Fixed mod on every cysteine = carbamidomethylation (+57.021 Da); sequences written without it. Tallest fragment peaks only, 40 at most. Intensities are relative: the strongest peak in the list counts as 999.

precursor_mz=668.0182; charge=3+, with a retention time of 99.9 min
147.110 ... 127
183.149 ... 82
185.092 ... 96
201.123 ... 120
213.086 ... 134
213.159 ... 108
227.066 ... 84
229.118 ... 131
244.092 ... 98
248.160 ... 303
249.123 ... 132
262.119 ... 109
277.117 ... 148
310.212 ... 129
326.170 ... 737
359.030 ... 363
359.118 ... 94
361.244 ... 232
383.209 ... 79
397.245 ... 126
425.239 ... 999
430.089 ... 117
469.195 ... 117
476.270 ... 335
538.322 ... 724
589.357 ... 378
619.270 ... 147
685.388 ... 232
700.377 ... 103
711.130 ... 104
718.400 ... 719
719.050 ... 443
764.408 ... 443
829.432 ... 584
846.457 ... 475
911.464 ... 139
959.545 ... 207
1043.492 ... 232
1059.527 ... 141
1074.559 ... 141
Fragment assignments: a2+ at 185.092, int. DL-CO at 201.123, b2+ at 213.086, int. IV at 213.159, int. DL at 229.118, int. NE at 244.092, y2+ at 248.160, int. FN at 262.119, int. PIV at 310.212, b3+ at 326.170, int. NED at 359.118, y3+ at 361.244, a4+ at 397.245, b4+ at 425.239, y4+ at 476.270, b5+ at 538.322, y5+ at 589.357, b6+ at 685.388, y6-H2O+ at 700.377, y6+ at 718.400, y7-NH3+ at 829.432, y7+ at 846.457, y8+ at 959.545, b9+ at 1043.492, y9+ at 1074.559
Top candidate: DPIVIFNEDLQELDLTK
Estimated confidence: 0.99
Modifications: none
Error: +1.1 ppm
Cleavages seen: 13 of 16
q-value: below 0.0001
Precursor neutral mass: 2001.033 Da

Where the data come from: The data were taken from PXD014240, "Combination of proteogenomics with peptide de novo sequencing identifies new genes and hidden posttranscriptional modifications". Derived from Sordaria macrospora. Experimental condition: strain: R19027 (wild type); genotype: wild type; genome: PRJNA391581; material: mycelium; time: 7 days; medium: BMM liquid medium; method: trypsin digestion, pH 8. Proteins were subjected to digestion with trypsin.